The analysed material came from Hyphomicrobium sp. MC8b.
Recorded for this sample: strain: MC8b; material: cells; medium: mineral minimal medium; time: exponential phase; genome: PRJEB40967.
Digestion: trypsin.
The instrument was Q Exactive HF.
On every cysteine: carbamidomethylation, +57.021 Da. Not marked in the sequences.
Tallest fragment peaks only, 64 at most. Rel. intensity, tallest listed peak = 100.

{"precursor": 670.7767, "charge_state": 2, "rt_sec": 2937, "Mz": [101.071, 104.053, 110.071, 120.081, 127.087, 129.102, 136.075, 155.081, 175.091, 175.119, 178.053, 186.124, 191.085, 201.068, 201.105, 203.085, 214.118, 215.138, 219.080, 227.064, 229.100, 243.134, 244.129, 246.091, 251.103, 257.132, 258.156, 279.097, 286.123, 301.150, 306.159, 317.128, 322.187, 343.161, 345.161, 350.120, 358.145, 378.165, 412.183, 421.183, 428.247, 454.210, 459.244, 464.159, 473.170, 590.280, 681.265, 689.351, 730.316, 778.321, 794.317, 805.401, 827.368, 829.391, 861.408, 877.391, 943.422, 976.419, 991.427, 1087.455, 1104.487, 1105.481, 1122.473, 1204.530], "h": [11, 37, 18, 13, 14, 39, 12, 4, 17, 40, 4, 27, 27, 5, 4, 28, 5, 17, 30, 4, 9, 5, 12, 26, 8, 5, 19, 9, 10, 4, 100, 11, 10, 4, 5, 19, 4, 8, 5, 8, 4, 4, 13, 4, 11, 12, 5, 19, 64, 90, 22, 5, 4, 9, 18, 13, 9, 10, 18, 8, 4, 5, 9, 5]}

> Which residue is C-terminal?
The residue is arginine (R).

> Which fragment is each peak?
* 175.12 = y1 +R
* 306.16 = y2 +M
* 421.18 = y3 +D
* 681.27 = y5 +ME
* 778.32 = y6 +P
* 877.39 = y7 +V
* 991.43 = y8 +N
* 1122.47 = y9 +M
* 219.08 = b2 +M[Oxidation]A
* 350.12 = b3 +M
* 464.16 = b4 +N
* 155.08 = b2-CH4SO
* 201.07 = b2-H2O
* 286.12 = b3-CH4SO
* 191.09 = a2
* 175.09 = internal AM-CO
* 186.12 = internal NV-CO
* 201.11 = internal PM-CO
* 203.09 = internal AM
* 214.12 = internal NV
* 229.10 = internal PM
* 246.09 = internal MN
* 317.13 = internal AMN
* 345.16 = internal MNV
* 358.15 = internal PME
* 473.17 = internal PMED
* 104.05 = M immonium

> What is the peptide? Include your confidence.
M[Oxidation]AMNVPMEDMR - confident, 98%

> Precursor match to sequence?
Referenced to the computed m/z of 670.7769, the error is -0.3 ppm.

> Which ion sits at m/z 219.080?
m/z 219.080 = b2; the first 2 residues (MA), charge 1+.

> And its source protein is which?
Serine--glyoxylate aminotransferase (SAMN04488557_3114, A0A1I7NRR5, Hyphomicrobium facile), residues 21 to 31.

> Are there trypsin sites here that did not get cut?
No.